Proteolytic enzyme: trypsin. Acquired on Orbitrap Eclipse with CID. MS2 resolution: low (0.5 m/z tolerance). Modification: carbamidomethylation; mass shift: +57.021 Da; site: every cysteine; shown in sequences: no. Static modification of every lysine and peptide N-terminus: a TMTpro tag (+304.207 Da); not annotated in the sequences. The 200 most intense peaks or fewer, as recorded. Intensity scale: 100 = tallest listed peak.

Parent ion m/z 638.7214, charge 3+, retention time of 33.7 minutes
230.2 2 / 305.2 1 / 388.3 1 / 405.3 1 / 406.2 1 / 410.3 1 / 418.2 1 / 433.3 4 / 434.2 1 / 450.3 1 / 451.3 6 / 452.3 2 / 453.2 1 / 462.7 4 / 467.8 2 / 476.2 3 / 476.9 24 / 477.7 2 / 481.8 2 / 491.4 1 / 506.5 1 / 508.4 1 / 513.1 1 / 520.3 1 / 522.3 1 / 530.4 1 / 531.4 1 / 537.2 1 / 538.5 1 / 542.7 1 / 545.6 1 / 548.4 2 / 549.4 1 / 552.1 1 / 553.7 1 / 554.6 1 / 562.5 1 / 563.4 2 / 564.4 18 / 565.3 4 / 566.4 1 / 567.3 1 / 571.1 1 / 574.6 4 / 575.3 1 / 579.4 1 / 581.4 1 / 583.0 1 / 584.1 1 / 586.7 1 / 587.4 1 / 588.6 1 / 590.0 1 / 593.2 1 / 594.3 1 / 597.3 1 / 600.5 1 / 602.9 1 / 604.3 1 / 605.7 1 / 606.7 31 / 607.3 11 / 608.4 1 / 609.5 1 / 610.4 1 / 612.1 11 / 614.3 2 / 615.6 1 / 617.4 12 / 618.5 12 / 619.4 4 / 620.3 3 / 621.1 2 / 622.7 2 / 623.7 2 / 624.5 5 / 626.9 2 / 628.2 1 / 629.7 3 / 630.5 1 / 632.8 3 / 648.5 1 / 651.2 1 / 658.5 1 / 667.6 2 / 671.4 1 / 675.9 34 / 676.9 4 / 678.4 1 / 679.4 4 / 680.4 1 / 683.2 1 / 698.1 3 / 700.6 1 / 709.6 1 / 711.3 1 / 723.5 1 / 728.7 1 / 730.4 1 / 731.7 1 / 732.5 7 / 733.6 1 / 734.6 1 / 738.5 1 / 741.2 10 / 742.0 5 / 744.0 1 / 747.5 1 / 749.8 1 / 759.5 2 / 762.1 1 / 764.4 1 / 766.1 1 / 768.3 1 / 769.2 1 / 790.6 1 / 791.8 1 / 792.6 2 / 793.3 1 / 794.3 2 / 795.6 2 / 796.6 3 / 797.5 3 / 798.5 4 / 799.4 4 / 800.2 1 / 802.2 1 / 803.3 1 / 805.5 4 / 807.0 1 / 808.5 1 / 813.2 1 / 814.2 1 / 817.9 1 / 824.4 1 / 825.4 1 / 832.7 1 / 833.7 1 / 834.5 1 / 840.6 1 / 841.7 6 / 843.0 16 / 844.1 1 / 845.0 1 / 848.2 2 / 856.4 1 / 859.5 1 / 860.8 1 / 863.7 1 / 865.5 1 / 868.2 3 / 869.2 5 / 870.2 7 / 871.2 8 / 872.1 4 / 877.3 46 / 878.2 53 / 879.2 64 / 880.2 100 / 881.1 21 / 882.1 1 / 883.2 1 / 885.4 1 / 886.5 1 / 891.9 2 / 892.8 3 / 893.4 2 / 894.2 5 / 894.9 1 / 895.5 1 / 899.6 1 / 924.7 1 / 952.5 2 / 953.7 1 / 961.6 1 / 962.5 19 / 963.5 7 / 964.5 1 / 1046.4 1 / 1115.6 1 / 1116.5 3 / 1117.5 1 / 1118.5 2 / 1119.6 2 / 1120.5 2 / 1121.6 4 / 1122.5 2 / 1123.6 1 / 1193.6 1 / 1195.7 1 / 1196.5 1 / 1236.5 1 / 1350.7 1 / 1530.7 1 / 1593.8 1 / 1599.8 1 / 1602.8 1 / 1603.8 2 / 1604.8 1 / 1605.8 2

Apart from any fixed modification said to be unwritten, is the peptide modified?
No reportable modification.

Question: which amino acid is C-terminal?
Lysine, symbol K.

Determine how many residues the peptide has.
9 residues long.

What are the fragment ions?
y1 (451.3) | y2 (564.4) | y3 (679.4) | y6 (962.5) | y7^2 (698.1) | y8^2 (741.2) | b3 (952.5) | b3^2 (476.9) | b7^2 (675.9) | p-H2O^3 (632.8) | y1+i (452.3) | y2+i (565.3) | y3+i (680.4) | b3+i (953.7) | y6+i (963.5)

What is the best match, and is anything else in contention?
QSKPGEDLK
Match confidence: near certain

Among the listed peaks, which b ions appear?
b3 and b7.

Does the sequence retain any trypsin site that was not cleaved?
None.

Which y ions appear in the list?
y1, y2, y3, y6, y7 and y8.